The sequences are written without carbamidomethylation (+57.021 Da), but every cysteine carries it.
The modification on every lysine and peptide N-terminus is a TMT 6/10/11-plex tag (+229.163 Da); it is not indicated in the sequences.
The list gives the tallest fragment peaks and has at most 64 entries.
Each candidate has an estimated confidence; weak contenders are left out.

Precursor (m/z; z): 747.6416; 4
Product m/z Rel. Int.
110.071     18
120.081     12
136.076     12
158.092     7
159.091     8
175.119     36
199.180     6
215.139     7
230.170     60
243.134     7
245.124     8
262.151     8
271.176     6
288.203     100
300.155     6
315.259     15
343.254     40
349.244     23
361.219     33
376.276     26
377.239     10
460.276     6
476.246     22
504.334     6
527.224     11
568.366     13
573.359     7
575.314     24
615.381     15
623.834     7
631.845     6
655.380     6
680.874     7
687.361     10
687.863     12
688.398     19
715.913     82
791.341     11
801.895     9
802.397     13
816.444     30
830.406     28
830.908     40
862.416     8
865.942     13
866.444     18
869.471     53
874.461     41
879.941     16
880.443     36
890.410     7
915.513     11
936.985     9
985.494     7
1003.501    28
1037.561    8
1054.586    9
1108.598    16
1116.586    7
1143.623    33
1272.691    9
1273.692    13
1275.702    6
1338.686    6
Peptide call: LPGAWDPAAHQGGDGVLLEGELVDVSR [confident]
Mods: only the fixed ones
Formula: C129[13C]4H208N35[15N]O42
Theoretical neutral mass: 2986.5351 Da
Mass error: +0.7 ppm
Matched intensity: 52%
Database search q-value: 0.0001
Source protein: Arpin (A0A4X1U1H5)
Protein positions: 20-46
Protein's organism: Sus scrofa
Explained peaks: 175.119: y1, 262.151: y2, 361.219: y3, 476.246: y4, 575.314: y5, 688.398: y6, 874.461: y8, 1003.501: y9, 1116.586: y10, 343.254: b1, 568.366: b4, 869.471: b6, 1037.561: b8, 1108.598: b9, 687.361: b11²⁺, 801.895: b14²⁺, 830.406: b15²⁺, 879.941: b16²⁺, 158.092: y1-NH3, 245.124: y2-NH3, 985.494: y9-H2O, 315.259: a1, 300.155: int(LEG), 527.224: int(PGAWD), 110.071: Imm-H, 159.091: Imm-W, 230.170: cleaved tag, 687.863: b11²⁺ isotope, 802.397: b14²⁺ isotope, 830.908: b15²⁺ isotope

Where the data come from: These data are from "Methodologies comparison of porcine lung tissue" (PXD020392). Material from Sus scrofa domesticus was analysed. Sample details: material: lung tissue; tmt mix: control and hydrogen sulfide inhalation lung samples; fraction: fraction 4. The sample was digested using trypsin. Data were collected with HCD fragmentation on Orbitrap Fusion Lumos.